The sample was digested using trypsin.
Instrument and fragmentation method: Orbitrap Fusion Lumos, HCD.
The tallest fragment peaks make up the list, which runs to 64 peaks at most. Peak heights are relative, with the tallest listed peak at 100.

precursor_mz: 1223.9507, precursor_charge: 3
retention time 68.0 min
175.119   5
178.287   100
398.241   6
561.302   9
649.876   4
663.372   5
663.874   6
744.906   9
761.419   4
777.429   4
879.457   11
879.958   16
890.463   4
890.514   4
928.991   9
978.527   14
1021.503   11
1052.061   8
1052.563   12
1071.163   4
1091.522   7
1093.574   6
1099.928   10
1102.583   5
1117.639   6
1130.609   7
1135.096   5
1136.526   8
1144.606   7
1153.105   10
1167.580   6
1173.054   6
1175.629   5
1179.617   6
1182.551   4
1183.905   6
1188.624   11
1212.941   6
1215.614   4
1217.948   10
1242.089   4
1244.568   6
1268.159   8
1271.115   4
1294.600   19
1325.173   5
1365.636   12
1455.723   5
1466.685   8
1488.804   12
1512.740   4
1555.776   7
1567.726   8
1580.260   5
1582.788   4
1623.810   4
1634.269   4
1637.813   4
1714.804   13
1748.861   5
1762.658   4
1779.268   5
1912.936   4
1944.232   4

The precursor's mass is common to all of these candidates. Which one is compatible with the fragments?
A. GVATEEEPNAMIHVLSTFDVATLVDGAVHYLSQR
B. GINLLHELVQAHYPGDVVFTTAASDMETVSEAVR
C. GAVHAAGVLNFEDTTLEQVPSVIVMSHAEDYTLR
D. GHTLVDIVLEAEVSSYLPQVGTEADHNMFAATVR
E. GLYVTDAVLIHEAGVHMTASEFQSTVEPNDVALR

Answer: B, GINLLHELVQAHYPGDVVFTTAASDMETVSEAVR.

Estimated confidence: high, 99%
Labelled peaks: y1 at 175.119, y5 at 561.302, y7 at 761.419, y8 at 890.463, y9 at 1021.503, y10 at 1136.526, y12 at 1294.600, y13 at 1365.636, y14 at 1466.685, y15 at 1567.726, y16 at 1714.804, y18 at 1912.936, y21++ at 1091.522, y22++ at 1173.054, y29++ at 1580.260, b4 at 398.241, b7 at 777.429, b8 at 890.514, b10 at 1117.639, b12++ at 663.372, b13 at 1488.804, b13++ at 744.906, b16++ at 879.457, b17++ at 928.991, b18++ at 978.527, b19++ at 1052.061, b20++ at 1102.583, b21++ at 1153.105, b22++ at 1188.624, b25++ at 1325.173, b20-H2O++ at 1093.574, b22-H2O++ at 1179.617, precursor-H2O+++ at 1217.948, b12++ 13C at 663.874, b16++ 13C at 879.958, b19++ 13C at 1052.563